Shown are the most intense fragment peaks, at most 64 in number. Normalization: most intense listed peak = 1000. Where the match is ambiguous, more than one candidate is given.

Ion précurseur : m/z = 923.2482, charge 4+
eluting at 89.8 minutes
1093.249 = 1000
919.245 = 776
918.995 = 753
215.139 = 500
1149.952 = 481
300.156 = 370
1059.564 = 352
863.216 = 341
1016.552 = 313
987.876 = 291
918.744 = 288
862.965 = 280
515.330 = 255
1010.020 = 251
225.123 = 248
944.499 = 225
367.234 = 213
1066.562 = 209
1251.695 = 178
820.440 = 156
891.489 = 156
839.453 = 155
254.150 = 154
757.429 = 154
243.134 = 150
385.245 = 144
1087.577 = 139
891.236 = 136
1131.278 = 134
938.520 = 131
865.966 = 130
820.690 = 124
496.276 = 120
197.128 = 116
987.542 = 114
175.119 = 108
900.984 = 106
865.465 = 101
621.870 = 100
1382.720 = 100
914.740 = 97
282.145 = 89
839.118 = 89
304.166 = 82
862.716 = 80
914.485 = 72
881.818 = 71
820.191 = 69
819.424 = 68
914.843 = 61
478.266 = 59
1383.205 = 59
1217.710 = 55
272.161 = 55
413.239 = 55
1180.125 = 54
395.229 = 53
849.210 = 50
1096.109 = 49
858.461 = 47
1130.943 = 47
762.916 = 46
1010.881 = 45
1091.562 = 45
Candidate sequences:
* ELGITESFAVKRQVLMSASEAAEMILRVDNIIR [99%]
Modifications: none | Chemical formula: C160H273N45O50S2 | Precursor error: -0.2 ppm | Explained intensity: 80% | Bonds covered: 20 of 32 | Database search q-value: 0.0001 | From protein: T-complex protein 1 subunit beta (CCT2, Q9W392) | Protein positions: 490-522 | Observed mass: 3688.964 Da | Order taken from the database: E1-L2, Q13-V14, S19-E20, A21-E23, M24-D29, N30-I32
Identified fragments: 175.119 = y1+ | 215.139 = a2+ | 225.123 = b2-H2O+ | 243.134 = b2+ | 272.161 = a3+ | 282.145 = b3-H2O+ | 300.156 = b3+ | 385.245 = a4+ | 395.229 = b4-H2O+ | 413.239 = b4+ | 496.276 = b5-H2O+ | 515.330 = y4+ | 621.870 = y10++ | 757.429 = y13++ | 839.118 = y22+++ | 839.453 = y22+++ isotope | 862.716 = y31++++ | 862.965 = y31++++ isotope | 863.216 = y31++++ 2nd isotope | 865.465 = y15++ | 865.966 = y15++ isotope | 881.818 = y23+++ | 900.984 = y16++ | 914.843 = y24+++ | 918.744 = prec-H2O++++ | 918.995 = prec-NH3++++ | 919.245 = prec-NH3++++ isotope | 938.520 = y25+++ | 944.499 = y17++ | 987.542 = y26+++ | 987.876 = y26+++ isotope | 1010.020 = y18++ | 1016.552 = y27+++ | 1059.564 = y28+++ | 1066.562 = y19++ | 1093.249 = y29+++ | 1130.943 = y30+++ | 1131.278 = y30+++ isotope | 1149.952 = y31+++ | 1180.125 = y21++

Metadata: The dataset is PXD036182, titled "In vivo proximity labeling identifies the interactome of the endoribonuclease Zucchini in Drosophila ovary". Species of origin: Drosophila melanogaster. Sample details: material: ovary; genotype: transgenic Zucchini-TurboID; treatment: bait: Zucchini-TurboID; extract: streptavidin-enriched biotinylated peptides. The digest was prepared with trypsin. Precursors were fragmented using HCD; instrument: Orbitrap Eclipse.